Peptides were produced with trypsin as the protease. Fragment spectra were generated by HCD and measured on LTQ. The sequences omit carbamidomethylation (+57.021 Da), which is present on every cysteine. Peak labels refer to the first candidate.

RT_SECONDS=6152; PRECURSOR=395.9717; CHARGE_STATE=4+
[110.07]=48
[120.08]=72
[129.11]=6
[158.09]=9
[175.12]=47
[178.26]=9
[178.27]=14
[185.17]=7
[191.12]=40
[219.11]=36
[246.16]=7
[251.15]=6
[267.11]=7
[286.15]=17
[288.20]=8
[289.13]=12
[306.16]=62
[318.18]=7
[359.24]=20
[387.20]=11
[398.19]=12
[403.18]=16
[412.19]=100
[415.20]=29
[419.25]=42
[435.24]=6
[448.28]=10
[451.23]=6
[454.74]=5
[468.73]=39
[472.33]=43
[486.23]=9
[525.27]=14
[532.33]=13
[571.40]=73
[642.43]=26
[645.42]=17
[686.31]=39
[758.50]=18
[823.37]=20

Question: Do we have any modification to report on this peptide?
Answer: None.

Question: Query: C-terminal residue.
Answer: Arginine, symbol R.

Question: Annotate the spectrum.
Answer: 175.12 [y1 +R], 306.16 [y2 +M], 419.25 [y3 +I], 532.33 [y4 +L], 645.42 [y5 +L], 758.50 [y6 +L], 448.28 [y7²⁺ +H], 286.15 [b2 +RE], 415.20 [b3 +E], 486.23 [b4 +A], 686.31 [b6 +AE], 823.37 [b7 +H], 412.19 [b7²⁺], 468.73 [b8²⁺ +L], 525.27 [b9²⁺ +L], 158.09 [y1-NH3], 289.13 [y2-NH3], 403.18 [b7-H2O²⁺], 387.20 [a3], 251.15 [internal-HL], 267.11 [internal-EH], 451.23 [internal-AEHL], 110.07 [Imm-H]

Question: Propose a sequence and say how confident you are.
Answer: REEAAEHLLLIMR
Probability: 99%
Probable co-eluting peptide: FAVLLAR, charge 2, m/z 395.25; its peaks: 219.11 [b2], 246.16 [y2], 318.18 [b3], 359.24 [y3], 472.33 [y4], 571.40 [y5], 642.43 [y6]